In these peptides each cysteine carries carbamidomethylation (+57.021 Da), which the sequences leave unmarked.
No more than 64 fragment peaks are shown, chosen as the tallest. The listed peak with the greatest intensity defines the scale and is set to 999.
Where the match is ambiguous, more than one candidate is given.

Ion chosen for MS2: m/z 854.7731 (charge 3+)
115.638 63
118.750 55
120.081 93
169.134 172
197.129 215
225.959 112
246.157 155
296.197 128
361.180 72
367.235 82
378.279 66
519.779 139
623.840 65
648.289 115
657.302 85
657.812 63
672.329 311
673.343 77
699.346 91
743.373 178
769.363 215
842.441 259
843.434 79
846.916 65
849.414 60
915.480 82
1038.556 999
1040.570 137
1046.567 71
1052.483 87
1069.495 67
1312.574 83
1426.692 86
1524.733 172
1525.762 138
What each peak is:
120.081 → imm(F)
169.134 → int(VP-28)
197.129 → int(VP)
246.157 → y2
296.197 → int(VPV)
361.180 → y3
367.235 → int(PVVA)
519.779 → y10^2
648.289 → b11-17^2
672.329 → y6
743.373 → y7
769.363 → b6
842.441 → y8
1038.556 → y10
1312.574 → b11
1524.733 → b13
Top candidate: FNEQHIPDSPFLVPVVAPVN(deam)DAR
How sure: good
Alternative assignments: none in contention
PTMs: deamidation on N20
Molecular formula: C117H176N30O35
Calculated monoisotopic mass: 2561.2914 Da
Share of listed intensity explained: 69%
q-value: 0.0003

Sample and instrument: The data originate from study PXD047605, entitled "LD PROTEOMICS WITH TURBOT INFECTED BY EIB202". Sample organism: Scophthalmus maximus. Conditions of this sample: material: liver lipid droplets; time: 48 hours post-injection; treatment: PBS injection (control). Proteins were cut into peptides with trypsin. The peptide ions were fragmented by HCD; the mass spectrometer was Q Exactive HF.